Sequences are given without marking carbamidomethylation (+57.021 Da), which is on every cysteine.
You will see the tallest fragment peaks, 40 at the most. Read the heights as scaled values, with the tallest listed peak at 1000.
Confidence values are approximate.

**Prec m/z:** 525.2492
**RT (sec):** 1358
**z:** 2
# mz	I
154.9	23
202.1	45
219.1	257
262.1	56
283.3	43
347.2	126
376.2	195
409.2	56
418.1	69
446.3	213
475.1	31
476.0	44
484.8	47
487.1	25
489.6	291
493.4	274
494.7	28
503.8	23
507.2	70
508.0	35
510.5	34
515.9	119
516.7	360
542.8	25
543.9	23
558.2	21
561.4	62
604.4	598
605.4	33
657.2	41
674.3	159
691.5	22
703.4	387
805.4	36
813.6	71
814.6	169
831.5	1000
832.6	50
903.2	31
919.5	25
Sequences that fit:
1. AM(+15.99)QVDINDK - confident, 99%
Molecular formula: C42H72N12O17S; Monoisotopic mass: 1048.4859 Da; Mass error: -2.0 ppm; Intensity explained: 73%; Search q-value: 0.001; Species: Rhizobium johnstonii; Neutral mass: 1048.484 Da; Residues whose order the peaks leave open: D8-K9
Ions assigned:
ion	m/z
y7	831.5
y5	604.4
y6	703.4
precursor-H2O 2+	516.7
y8 2+	489.6
b2	219.1
b4	446.3
y3	376.2
b6	674.3
b3	347.2
b5	561.4
y2	262.1
y7 13C	832.6
b2-NH3	202.1
y5 13C	605.4

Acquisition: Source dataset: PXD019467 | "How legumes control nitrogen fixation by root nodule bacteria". Origin (species): Rhizobium johnstonii 3841. Sample conditions: strain: 3841; material: bacterial cells (nodule bacteroids mixed with free-living cells); mix: unlabelled pea nodule bacteroids vs 15N-labelled free-living cells (AMS with succinate). The peptides result from digestion with trypsin. Tandem mass spectra were obtained on LTQ Orbitrap by means of CID fragmentation. The fragment scans are low resolution (about ±0.5 m/z).